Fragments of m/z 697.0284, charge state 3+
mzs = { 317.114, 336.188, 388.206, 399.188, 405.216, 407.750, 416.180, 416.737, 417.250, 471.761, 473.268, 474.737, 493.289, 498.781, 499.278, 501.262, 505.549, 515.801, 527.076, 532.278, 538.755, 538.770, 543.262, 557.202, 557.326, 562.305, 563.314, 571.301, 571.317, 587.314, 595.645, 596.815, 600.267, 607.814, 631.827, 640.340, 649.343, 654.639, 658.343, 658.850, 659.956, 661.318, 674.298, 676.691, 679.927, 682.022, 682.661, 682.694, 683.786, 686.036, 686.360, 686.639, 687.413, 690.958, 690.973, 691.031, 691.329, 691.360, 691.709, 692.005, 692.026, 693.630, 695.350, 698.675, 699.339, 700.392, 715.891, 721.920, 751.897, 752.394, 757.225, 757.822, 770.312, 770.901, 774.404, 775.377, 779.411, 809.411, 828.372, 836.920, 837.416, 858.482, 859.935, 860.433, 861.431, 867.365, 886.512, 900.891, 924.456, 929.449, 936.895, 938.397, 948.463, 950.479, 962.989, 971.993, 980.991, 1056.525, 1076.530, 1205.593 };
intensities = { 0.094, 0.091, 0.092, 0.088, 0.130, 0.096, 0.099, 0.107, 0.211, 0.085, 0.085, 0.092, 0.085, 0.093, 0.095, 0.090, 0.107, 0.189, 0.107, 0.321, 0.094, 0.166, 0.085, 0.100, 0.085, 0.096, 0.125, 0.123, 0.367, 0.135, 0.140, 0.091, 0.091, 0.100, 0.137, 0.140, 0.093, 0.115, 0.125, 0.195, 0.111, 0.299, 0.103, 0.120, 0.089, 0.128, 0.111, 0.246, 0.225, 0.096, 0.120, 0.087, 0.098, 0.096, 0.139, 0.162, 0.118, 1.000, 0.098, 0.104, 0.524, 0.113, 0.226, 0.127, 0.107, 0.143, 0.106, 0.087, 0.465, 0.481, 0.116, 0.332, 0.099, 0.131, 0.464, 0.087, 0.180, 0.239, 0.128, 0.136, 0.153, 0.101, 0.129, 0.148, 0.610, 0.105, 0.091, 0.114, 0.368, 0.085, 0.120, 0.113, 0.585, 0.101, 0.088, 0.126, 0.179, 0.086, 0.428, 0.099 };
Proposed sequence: KLETDLK[Carbamidomethyl]GAQSSLEDLER
Match probability: 0.70
Precursor neutral mass: 2088.063 Da
Annotation: 417.250 [y3] | 532.278 [y4] | 661.318 [y5] | 774.404 [y6] | 861.431 [y7] | 948.463 [y8] | 474.737 [y8^2+] | 1076.530 [y9] | 538.770 [y9^2+] | 695.350 [y12^2+] | 751.897 [y13^2+] | 809.411 [y14^2+] | 859.935 [y15^2+] | 924.456 [y16^2+] | 980.991 [y17^2+] | 587.314 [b5] | 700.392 [b6] | 471.761 [b8^2+] | 571.317 [b10^2+] | 658.343 [b12^2+] | 779.411 [b14^2+] | 836.920 [b15^2+] | 686.360 [y12-H2O^2+] | 971.993 [y17-H2O^2+] | 498.781 [b9-NH3^2+] | 562.305 [b10-H2O^2+] | 649.343 [b12-H2O^2+] | 770.901 [b14-NH3^2+] | 691.031 [p-H2O^3+] | 691.360 [p-NH3^3+] | 658.850 [b12^2+ 13C] | 752.394 [y13^2+ 13C] | 837.416 [b15^2+ 13C] | 860.433 [y15^2+ 13C]

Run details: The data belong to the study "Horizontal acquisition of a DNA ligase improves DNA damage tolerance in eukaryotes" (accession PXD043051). The sample derives from Adineta vaga. Experimental condition: material: whole animal soluble protein extract. The enzyme used for digestion was trypsin. For these measurements the instrument was timsTOF Pro.